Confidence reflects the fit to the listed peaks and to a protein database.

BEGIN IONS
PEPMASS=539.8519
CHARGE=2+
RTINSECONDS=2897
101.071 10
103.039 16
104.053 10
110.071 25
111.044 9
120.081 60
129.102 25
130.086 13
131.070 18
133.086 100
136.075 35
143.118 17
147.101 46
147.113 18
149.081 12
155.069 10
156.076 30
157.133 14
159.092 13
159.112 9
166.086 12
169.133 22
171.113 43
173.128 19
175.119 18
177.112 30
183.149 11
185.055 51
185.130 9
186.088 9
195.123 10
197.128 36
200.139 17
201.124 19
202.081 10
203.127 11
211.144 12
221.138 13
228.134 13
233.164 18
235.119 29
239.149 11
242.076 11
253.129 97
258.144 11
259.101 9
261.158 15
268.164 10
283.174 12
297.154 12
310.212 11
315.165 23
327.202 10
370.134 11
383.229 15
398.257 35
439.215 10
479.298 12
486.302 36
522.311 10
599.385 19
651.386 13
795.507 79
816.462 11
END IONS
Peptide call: VAIPVIPTIR (prob. 0.98)
Modifications: none
Calculated monoisotopic mass: 1077.6910 Da
Bond coverage: 5 of 9
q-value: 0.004
Precursor neutral mass: 1077.689 Da
Order taken from the database: V1-A2, P4-V5, P7-I9
Ion assignments: a2+ 143.118; b2+ 171.113; y1+ 175.119; y7++ 398.257; y4+ 486.302; y5+ 599.385; y7+ 795.507

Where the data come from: The sample was obtained from Arabidopsis thaliana. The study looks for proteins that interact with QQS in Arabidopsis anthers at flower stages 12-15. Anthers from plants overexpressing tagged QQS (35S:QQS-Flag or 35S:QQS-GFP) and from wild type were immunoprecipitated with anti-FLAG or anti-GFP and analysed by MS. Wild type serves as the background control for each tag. The sample: material: anthers; time: flower stage 12-15; genotype: QQS overexpression (35S:QQS-GFP); extract: anti-GFP immunoprecipitation. Cleavage enzyme: trypsin. Note that the data were acquired on LTQ with HCD fragmentation.